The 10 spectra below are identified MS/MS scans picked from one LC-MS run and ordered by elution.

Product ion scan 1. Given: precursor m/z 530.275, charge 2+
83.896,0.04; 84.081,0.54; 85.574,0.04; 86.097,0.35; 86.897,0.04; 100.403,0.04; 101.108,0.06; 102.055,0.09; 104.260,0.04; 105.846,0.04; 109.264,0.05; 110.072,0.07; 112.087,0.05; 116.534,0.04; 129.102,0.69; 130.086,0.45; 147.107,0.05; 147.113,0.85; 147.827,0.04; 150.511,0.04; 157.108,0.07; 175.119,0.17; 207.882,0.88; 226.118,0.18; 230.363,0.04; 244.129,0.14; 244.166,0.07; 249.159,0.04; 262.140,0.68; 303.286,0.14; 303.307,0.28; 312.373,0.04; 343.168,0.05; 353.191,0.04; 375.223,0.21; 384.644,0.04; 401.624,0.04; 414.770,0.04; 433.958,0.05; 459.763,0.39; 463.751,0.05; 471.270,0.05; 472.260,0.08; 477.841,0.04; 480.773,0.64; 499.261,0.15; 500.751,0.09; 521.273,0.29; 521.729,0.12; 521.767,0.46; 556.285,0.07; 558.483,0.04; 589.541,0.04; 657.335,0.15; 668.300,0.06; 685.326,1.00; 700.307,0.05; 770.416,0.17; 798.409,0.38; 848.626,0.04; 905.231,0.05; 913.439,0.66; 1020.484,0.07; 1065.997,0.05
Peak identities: 685.326 is b7, 147.113 is y1, 129.102 is y1-H2O, 262.140 is y2, 913.439 is b9, 84.081 is immonium K-NH3, 521.767 is p-NH3²⁺, 130.086 is y1-NH3, 798.409 is b8, 86.097 is immonium L/I, 521.273 is p-H2O²⁺, 375.223 is y3, 770.416 is a8, 499.261 is b5, 657.335 is a7, 244.129 is y2-H2O, 102.055 is immonium E, 556.285 is b6, 668.300 is b7-NH3, 101.108 is immonium K, 112.087 is immonium R-NH3, 343.168 is b7²⁺, 471.270 is a5
Possible identities: {"RPSSAGELDK": "99%"}
Calculated monoisotopic mass: 1058.5356 Da

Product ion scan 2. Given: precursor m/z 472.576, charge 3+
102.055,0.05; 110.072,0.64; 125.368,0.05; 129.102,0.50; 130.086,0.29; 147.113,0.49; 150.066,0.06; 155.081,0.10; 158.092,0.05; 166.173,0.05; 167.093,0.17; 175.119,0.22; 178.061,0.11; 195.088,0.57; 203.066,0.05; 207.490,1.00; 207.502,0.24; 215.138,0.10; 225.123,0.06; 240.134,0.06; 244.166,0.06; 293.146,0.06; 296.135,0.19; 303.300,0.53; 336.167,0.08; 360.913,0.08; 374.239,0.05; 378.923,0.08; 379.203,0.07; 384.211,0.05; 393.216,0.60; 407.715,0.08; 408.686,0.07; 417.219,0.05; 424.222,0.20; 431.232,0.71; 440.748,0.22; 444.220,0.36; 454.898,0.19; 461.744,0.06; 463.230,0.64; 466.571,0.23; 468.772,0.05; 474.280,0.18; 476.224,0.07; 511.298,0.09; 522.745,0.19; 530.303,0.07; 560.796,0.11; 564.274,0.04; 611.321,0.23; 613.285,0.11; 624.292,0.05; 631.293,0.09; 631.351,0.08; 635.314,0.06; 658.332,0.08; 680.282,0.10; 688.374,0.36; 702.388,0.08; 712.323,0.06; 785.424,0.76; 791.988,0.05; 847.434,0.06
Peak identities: 785.424 is y7, 110.072 is immonium H, 393.216 is y7²⁺, 195.088 is b2, 688.374 is y6, 466.571 is p-H2O³⁺, 611.321 is y11²⁺, 175.119 is y1, 296.135 is b3, 167.093 is a2, 560.796 is y10²⁺, 613.285 is b6-H2O, 631.293 is b6, 631.351 is y5, 336.167 is int. HTP, 530.303 is y4, 476.224 is b5-H2O, 461.744 is y8²⁺, 417.219 is y3, 384.211 is y7-H2O²⁺, 158.092 is y1-NH3
Possible identities: {"GHTPTHPGTLNQR": "99%"}
Calculated monoisotopic mass: 1414.7066 Da

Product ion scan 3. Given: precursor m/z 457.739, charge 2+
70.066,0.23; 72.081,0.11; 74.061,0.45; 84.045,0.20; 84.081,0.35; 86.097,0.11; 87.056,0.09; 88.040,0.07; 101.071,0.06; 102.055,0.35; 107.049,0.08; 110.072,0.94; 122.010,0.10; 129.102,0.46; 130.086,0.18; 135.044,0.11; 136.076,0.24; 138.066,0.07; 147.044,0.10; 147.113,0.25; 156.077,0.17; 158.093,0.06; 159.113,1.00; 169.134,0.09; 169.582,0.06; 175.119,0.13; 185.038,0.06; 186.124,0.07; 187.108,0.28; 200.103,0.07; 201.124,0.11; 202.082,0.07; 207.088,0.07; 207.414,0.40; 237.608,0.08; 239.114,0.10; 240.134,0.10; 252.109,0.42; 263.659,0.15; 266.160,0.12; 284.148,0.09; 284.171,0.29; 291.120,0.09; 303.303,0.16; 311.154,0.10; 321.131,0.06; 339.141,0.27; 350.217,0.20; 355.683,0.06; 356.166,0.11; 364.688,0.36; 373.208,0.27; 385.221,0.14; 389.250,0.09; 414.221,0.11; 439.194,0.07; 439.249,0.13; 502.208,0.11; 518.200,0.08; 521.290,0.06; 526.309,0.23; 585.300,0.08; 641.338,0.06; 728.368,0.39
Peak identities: 159.113 is a2, 110.072 is immonium H, 74.061 is immonium T, 728.368 is y6, 364.688 is y6²⁺, 187.108 is b2, 526.309 is y4, 263.659 is y4²⁺, 175.119 is y1, 414.221 is y7²⁺, 86.097 is immonium L/I, 72.081 is immonium V, 311.154 is b6-H2O²⁺, 389.250 is y3, 88.040 is immonium D, 439.194 is int. VSDH, 355.683 is y6-H2O²⁺, 158.093 is y1-NH3, 641.338 is y5
Possible identities: {"SVSDHITR": "99%"}
Calculated monoisotopic mass: 913.4617 Da

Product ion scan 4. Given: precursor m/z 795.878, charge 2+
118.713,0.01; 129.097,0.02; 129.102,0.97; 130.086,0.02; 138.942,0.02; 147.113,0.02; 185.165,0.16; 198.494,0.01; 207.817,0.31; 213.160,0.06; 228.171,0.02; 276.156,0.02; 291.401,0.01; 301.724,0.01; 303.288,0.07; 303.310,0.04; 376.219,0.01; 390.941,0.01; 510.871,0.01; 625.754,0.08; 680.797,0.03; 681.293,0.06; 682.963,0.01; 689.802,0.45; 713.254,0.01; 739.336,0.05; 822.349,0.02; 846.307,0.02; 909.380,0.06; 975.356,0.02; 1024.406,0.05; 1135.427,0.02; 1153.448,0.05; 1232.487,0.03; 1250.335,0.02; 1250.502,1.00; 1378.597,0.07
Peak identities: 1250.502 is y11, 129.102 is y1-H2O, 689.802 is y12²⁺, 185.165 is a2, 625.754 is y11²⁺, 1378.597 is y12, 213.160 is b2, 681.293 is y12-NH3²⁺, 909.380 is y8, 1024.406 is y9, 1153.448 is y10, 739.336 is y13²⁺, 1232.487 is y11-H2O, 680.797 is y12-H2O²⁺, 822.349 is y7, 228.171 is int. VK, 276.156 is y2, 147.113 is y1, 130.086 is y1-NH3
Possible identities: {"IVKPEDSSQSDEEK": "99%"}
Calculated monoisotopic mass: 1589.7421 Da

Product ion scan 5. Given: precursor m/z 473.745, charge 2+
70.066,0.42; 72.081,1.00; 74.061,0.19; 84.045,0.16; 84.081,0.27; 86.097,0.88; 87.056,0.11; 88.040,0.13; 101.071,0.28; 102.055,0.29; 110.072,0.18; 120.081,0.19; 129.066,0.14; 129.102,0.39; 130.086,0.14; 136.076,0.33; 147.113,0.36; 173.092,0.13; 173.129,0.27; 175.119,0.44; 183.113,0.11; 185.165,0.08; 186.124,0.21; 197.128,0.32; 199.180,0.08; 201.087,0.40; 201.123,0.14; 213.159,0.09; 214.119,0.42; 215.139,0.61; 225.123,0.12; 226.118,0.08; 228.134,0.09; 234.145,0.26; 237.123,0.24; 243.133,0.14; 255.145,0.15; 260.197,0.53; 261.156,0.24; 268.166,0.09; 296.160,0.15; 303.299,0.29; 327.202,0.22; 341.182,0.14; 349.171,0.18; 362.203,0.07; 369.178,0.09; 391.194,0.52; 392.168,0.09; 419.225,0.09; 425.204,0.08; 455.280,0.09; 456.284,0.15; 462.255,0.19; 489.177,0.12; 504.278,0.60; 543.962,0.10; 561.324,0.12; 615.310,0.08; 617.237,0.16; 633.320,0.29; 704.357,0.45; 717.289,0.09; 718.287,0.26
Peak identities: 86.097 is immonium L/I, 215.139 is a2, 504.278 is y4, 391.194 is y3, 704.357 is y6, 175.119 is y1, 633.320 is y5, 102.055 is a1, 84.045 is immonium E-H2O, 296.160 is b3-H2O, 243.133 is b2, 225.123 is b2-H2O, 615.310 is y5-H2O, 425.204 is b4-H2O
Possible identities: {"ELAEISER": "99%"}
Calculated monoisotopic mass: 945.4767 Da

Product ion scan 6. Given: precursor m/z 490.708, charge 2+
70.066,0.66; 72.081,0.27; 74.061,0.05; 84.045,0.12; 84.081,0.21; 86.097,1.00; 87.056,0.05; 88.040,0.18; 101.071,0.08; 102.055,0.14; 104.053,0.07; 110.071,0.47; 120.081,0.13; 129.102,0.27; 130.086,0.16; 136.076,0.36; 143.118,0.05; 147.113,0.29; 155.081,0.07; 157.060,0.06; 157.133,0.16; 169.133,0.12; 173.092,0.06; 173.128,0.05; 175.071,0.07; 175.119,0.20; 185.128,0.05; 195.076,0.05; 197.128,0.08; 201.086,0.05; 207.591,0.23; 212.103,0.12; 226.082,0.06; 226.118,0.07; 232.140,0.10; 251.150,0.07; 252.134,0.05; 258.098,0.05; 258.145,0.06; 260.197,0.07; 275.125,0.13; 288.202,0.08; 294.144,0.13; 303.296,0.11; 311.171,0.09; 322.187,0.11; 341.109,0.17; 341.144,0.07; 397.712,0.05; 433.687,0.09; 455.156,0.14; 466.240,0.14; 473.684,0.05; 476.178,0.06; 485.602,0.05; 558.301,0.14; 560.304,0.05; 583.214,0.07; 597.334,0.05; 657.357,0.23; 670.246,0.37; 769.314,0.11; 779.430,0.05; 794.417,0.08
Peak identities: 70.066 is immonium P, 670.246 is y5, 72.081 is immonium V, 175.119 is y1, 455.156 is y3, 294.144 is b3-NH3, 84.045 is immonium Q-NH3, 212.103 is b2, 769.314 is y6, 311.171 is b3, 433.687 is y7²⁺, 101.071 is immonium Q, 104.053 is immonium M, 583.214 is y4, 87.056 is a1, 195.076 is b2-NH3
Possible identities: {"NPVSQC(mmts)MR": "99%"}
Calculated monoisotopic mass: 979.4038 Da

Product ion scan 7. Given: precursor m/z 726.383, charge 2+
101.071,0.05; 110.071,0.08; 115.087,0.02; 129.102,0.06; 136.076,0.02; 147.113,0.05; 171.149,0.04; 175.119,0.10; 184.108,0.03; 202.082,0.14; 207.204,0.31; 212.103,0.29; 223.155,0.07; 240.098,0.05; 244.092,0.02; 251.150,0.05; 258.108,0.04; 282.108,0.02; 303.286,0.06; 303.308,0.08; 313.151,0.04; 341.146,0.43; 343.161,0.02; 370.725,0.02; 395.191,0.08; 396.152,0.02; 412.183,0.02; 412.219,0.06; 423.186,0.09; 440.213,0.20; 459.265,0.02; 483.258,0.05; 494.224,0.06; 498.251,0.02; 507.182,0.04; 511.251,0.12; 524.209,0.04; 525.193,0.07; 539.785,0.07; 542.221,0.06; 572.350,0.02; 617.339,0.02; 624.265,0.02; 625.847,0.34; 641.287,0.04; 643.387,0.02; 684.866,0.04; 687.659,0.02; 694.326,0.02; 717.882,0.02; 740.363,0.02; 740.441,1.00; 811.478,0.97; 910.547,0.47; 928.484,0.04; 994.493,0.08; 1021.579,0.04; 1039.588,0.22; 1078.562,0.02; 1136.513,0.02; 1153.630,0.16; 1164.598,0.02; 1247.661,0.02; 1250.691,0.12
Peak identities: 740.441 is y7, 811.478 is y8, 910.547 is y9, 341.146 is int. PNE, 625.847 is y12²⁺, 212.103 is int. NP, 1039.588 is y10, 440.213 is int. PNEV, 1153.630 is y11, 202.082 is b2, 511.251 is int. PNEVA, 1250.691 is y12, 175.119 is y1, 525.193 is b5-NH3, 542.221 is b5, 101.071 is immonium Q, 524.209 is b5-H2O, 641.287 is b6, 1021.579 is y10-H2O, 184.108 is int. NP-CO, 624.265 is b6-NH3, 343.161 is int. NEV, 282.108 is b3-NH3, 244.092 is int. NE, 643.387 is y6, 370.725 is y7²⁺, 617.339 is y12-NH3²⁺, 572.350 is y5, 396.152 is b4-NH3, 459.265 is y4
Possible identities: {"SNPNEVAPALQGVR": "99%"}
Calculated monoisotopic mass: 1450.7528 Da

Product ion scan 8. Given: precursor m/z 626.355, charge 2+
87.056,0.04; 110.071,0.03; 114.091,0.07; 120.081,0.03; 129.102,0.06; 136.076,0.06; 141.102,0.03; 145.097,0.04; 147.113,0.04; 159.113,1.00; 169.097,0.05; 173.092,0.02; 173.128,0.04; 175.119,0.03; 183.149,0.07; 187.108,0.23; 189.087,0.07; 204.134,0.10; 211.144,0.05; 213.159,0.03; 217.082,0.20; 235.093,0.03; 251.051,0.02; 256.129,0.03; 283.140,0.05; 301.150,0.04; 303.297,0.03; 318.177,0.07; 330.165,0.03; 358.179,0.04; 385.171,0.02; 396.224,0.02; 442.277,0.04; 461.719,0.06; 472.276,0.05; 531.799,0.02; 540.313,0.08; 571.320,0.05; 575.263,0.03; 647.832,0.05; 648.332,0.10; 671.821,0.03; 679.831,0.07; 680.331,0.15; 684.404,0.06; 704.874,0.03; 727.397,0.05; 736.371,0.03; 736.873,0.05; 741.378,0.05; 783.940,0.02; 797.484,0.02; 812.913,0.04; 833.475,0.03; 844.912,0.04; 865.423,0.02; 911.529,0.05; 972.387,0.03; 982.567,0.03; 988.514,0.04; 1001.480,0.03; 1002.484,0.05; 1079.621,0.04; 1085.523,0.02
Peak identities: 540.313 is y10²⁺, 684.404 is y6, 571.320 is y5, 911.529 is y8, 87.056 is immonium N, 442.277 is y4, 1079.621 is y10, 145.097 is a2, 175.119 is y1, 982.567 is y9, 173.092 is b2, 797.484 is y7, 531.799 is y10-NH3²⁺
Possible identities: {"TAPANLLEGPLR": "90%"}
Calculated monoisotopic mass: 1250.6983 Da

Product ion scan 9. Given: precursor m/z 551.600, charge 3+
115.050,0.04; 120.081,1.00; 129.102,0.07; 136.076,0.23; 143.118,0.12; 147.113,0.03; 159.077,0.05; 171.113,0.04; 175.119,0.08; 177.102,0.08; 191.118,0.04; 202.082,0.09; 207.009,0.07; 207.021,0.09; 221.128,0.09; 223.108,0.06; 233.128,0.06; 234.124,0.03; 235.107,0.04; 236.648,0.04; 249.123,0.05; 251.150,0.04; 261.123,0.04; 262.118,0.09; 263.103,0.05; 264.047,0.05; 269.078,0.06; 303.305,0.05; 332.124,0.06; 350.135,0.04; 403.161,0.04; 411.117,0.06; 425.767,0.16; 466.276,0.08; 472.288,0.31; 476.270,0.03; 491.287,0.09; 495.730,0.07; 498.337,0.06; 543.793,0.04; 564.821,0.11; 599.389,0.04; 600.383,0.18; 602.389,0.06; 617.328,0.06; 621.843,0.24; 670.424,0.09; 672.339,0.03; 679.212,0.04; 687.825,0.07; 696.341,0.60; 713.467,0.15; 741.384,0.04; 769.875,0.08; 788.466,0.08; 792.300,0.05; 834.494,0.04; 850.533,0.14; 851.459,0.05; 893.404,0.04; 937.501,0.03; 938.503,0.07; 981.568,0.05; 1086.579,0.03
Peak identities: 120.081 is immonium F, 696.341 is y11²⁺, 472.288 is y4, 621.843 is y10²⁺, 600.383 is y5, 425.767 is y7²⁺, 713.467 is y6, 850.533 is y7, 564.821 is y9²⁺, 262.118 is b3, 491.287 is y8²⁺, 175.119 is y1, 769.875 is y12²⁺, 687.825 is y11-NH3²⁺, 411.117 is b4, 981.568 is y8, 264.047 is int. C(mmts)N, 115.050 is b2, 236.648 is y4²⁺, 251.150 is int. HL, 234.124 is a3
Possible identities: {"GGFC(mmts)NFMHLKPISR": "99%"}
Calculated monoisotopic mass: 1651.7785 Da

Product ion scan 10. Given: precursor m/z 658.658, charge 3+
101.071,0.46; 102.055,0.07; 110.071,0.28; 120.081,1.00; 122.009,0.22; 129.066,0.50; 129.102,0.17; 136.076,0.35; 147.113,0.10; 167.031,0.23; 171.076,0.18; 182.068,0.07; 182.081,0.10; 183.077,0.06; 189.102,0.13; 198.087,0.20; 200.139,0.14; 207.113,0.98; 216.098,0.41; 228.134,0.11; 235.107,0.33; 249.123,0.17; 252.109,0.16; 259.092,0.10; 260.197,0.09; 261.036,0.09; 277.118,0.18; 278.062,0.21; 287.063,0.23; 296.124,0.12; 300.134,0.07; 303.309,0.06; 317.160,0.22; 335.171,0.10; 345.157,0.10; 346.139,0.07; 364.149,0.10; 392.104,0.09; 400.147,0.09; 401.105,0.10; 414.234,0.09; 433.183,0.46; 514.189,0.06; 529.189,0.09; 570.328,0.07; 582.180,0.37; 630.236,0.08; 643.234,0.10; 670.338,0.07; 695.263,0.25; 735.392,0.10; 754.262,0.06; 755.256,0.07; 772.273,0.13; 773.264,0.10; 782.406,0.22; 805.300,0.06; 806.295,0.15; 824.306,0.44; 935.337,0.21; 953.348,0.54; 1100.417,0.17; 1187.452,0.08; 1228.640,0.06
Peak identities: 120.081 is immonium F, 101.071 is immonium Q, 136.076 is immonium Y, 122.009 is a1, 782.406 is y6, 278.062 is b2, 129.102 is y1-H2O, 735.392 is y12²⁺, 147.113 is y1, 261.036 is b2-NH3, 392.104 is b3, 260.197 is y2, 570.328 is y4, 670.338 is y11-NH3²⁺, 1228.640 is y10
Possible identities: {"C(mmts)QNILQGNFKPDFYLK": "99%"}
Calculated monoisotopic mass: 1972.9539 Da

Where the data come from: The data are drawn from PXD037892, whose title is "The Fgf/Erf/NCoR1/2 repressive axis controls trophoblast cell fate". Taxonomy: Mus musculus. Conditions of this sample: strain: TSGFP trophoblast stem cell line; material: trophoblast stem cells; genotype: Tbl1x-3xFlag overexpression; treatment: PD0325901; dose: 3 µM; extract: anti-FLAG co-immunoprecipitation of nuclear extract, on-bead digest; method: Q Exactive HF. Digestion: trypsin. Note that fragmentation was by HCD.